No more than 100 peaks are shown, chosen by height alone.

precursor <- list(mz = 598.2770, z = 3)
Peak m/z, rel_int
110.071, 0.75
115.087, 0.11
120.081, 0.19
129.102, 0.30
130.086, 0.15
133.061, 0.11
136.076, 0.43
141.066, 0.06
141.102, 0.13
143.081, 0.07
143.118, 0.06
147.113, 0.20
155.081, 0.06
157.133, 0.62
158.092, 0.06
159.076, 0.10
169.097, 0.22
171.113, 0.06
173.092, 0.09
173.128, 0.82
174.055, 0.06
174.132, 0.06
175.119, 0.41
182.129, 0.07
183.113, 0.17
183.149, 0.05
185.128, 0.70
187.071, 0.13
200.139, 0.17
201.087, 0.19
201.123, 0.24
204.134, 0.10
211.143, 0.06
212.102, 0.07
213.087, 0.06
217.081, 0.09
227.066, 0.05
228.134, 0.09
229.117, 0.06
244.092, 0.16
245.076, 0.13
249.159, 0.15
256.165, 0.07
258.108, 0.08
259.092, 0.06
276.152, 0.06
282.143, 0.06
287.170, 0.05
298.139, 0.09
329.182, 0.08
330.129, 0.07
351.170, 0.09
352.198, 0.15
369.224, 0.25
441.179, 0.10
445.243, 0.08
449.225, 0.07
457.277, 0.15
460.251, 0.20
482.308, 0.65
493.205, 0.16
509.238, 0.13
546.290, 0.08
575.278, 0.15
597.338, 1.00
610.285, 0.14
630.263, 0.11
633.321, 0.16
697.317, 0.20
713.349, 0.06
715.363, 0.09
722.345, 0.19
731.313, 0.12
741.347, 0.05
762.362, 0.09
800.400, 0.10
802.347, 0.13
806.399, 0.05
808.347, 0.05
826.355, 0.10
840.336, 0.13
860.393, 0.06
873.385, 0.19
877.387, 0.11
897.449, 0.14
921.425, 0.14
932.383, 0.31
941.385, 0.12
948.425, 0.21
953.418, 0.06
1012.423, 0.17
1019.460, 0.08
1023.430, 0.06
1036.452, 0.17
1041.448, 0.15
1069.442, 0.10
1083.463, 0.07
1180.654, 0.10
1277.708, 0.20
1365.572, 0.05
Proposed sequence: TVQVAEEYAATHGC(cam)EK (confidence 0.99)
Monoisotopic mass: 1791.8098 Da
Matched intensity: 27%
Cleavages seen: 11 of 15
Fragment assignments: 110.071 = H immonium | 129.102 = y1-H2O | 130.086 = y1-NH3 | 136.076 = Y immonium | 147.113 = y1 | 173.128 = a2 | 174.132 = a2 M+1 | 183.113 = b2-H2O | 201.123 = b2 | 276.152 = y2 | 329.182 = b3 | 330.129 = AEE internal | 493.205 = y4 | 630.263 = y5 | 731.313 = y6 | 802.347 = y7 | 873.385 = y8 | 1036.452 = y9 | 1365.572 = y12

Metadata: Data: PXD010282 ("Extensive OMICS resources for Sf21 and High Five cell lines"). Species in the dataset: Spodoptera frugiperda and Trichoplusia ni. Conditions of this sample: strain: Sf21; material: cells; extract: tryptic peptides, high pH reversed-phase prefractionated; method: MaxQuant Andromeda peak list, HCD FTMS. The sample was digested using trypsin. Where isotope peaks gave a fragment's charge, it was converted to its singly charged m/z.